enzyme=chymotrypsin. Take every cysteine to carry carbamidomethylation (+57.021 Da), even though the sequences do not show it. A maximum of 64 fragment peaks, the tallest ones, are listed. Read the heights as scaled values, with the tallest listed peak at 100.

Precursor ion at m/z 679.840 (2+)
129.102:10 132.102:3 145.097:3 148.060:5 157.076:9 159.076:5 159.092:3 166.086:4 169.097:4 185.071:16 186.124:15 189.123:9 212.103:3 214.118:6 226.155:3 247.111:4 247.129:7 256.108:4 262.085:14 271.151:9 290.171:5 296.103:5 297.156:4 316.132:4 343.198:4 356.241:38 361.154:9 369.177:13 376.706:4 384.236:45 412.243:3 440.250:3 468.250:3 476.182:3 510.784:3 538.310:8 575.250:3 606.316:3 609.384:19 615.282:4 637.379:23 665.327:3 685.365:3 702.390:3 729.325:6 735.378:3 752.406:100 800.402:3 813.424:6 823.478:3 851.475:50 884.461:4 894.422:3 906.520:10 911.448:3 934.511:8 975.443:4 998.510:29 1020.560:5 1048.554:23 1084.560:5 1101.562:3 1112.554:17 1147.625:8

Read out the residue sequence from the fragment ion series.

Neutral mass 1357.665 Da (precursor m/z 679.840, 2+).

y series | from C-terminus | start H2O + H+ (19.018):
y1 148.060: +129.042 = E
y2 247.129: +99.069 = V
y ion 975.443: +728.314 = an unresolved gap
Final y -> MH+: 383.23 = an unresolved gap

b ladder, starting at 1.007 for a proton, read from the N-terminus:
b2 271.151: +270.144 = possibly N + R (order not shown)
b3 384.236: +113.085 = L/I
b5 538.310: +154.074 = possibly G + P (order not shown)
b6 637.379: +99.069 = V
b7 752.406: +115.027 = D
b8 851.475: +99.069 = V
b9 998.510: +147.035 = M(+15.99)
b10 1112.554: +114.044 = N
Remaining mass between the last b ion and MH+ - H2O: 228.11 = possibly D + L/I, or E + V, or M + P (order not shown)

These steps get as far as {270.144}L{154.074}VDVM[+15.9949]NVE, leaving the gaps open. Any L could be I.

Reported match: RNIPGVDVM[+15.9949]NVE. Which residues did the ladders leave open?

RN accounts for the 270.144 gap (calc. 270.144).
PG accounts for the 154.074 gap (calc. 154.074).
The whole peptide comes to 1357.666 Da, against 1357.665 measured.

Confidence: 0.99
Fragment annotation: y1 148.06, NV-CO internal 186.12, NV internal 214.12, VM[+15.9949] internal 247.11, y2 247.13, M[+15.9949]N internal 262.09, b2 271.15, a3 356.24, VM[+15.9949]N internal 361.15, PGVD internal 369.18, b7++ 376.71, b3 384.24, DVM[+15.9949]N internal 476.18, b5 538.31, b11++ 606.32, a6 609.38, PGVDVM[+15.9949] internal 615.28, b6 637.38, b7-NH3 735.38, b7 752.41, a8 823.48, b8 851.48, y9-CH4SO 911.45, b9-CH4SO 934.51, y9 975.44, b9 998.51, b10-CH4SO 1048.55, a10 1084.56, b10 1112.55, b11-CH4SO 1147.63